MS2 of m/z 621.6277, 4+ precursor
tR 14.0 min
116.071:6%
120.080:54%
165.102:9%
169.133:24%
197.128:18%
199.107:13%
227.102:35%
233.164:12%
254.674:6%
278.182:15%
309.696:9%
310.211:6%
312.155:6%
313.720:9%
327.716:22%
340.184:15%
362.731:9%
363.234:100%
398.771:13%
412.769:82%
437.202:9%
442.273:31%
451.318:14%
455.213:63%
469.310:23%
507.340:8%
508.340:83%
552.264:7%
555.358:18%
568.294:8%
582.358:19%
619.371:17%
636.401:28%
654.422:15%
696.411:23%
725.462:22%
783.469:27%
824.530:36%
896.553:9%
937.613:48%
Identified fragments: 120.08 [Imm-F]; 169.13 [internal PV-CO]; 197.13 [internal PV]; 199.11 [internal PE-CO]; 227.10 [internal PE]; 254.67 [y2++]; 278.18 [b2++]; 310.21 [internal VLP]; 312.16 [internal DPV]; 327.72 [b3++]; 340.18 [internal LPE]; 363.23 [b4++]; 412.77 [b5++]; 442.27 [b1]; 451.32 [y1]; 455.21 [internal PEID]; 469.31 [b6++]; 508.34 [y2]; 552.26 [internal PEIDP]; 555.36 [b2]; 582.36 [b8++]; 619.37 [y3-NH3]; 636.40 [y3]; 654.42 [b3]; 696.41 [b10++]; 725.46 [b4]; 783.47 [y4]; 824.53 [b5]; 896.55 [y5]; 937.61 [b6]
Sequences that fit:
* (+304.21)-HIVAVLPEIDPVLFQGK(+304.21) | high, 99%
Monoisotopic mass: 2482.4809 Da | Explained intensity: 90% | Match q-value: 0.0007 | Order not shown by the fragments: P7-E8, I9-D10, P11-V12

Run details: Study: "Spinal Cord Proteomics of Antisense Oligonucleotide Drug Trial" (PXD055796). In terms of species, the sample is from Homo sapiens. Experimental condition: run type: fraction series; material: spinal cord tissue; extract: high-pH reversed-phase peptide fraction; fraction: 23. Proteins were digested with trypsin. The instrument in this experiment was Orbitrap Astral; ions were fragmented by HCD.